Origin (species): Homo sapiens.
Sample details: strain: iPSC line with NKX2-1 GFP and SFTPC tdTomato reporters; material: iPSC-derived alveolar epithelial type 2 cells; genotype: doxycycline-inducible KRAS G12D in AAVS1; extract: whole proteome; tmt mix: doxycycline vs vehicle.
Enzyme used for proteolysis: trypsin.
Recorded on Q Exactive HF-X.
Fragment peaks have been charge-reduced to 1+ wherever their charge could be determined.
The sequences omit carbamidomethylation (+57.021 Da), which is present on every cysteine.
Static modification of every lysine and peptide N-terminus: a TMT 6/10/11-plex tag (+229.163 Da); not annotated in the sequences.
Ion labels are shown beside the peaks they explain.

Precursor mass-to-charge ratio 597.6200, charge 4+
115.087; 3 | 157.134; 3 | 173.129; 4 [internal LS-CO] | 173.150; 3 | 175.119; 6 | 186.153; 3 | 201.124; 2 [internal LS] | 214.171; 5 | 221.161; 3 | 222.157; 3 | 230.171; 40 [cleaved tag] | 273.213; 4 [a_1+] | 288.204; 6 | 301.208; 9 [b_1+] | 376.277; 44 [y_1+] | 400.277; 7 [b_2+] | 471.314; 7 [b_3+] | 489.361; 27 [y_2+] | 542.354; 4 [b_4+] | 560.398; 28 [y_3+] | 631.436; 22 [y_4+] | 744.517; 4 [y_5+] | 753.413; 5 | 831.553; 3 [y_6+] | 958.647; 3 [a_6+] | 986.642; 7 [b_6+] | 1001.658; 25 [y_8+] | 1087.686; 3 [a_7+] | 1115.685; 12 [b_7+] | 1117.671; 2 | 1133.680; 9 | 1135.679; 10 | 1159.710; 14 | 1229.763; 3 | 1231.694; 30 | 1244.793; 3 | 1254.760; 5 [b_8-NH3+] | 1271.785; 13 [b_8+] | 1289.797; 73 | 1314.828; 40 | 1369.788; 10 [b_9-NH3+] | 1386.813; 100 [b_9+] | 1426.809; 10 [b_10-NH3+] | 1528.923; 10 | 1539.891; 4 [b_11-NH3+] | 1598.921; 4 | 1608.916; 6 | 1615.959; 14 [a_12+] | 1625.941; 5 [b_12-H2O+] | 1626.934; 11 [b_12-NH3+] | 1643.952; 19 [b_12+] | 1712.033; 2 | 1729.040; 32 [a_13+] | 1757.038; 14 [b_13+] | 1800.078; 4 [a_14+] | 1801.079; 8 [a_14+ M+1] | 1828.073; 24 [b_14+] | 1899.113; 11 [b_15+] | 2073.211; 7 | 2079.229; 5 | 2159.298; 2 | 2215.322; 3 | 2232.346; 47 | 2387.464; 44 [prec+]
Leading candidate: AVAASKERN[Deamidated]GLSLAALK
Confidence: 95%
Alternative assignments: n/a
Mods: deamidation on N9
Formula: C97[13C]12H190N25[15N]3O30
Error: -0.3 ppm
Bond coverage: 14 of 16
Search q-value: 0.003
Protein: Histone H1.5 (H1-5, P16401)
Location: 50-66
Neutral mass: 2386.451 Da
Residues the ladder does not order: S5-K6, G10-L11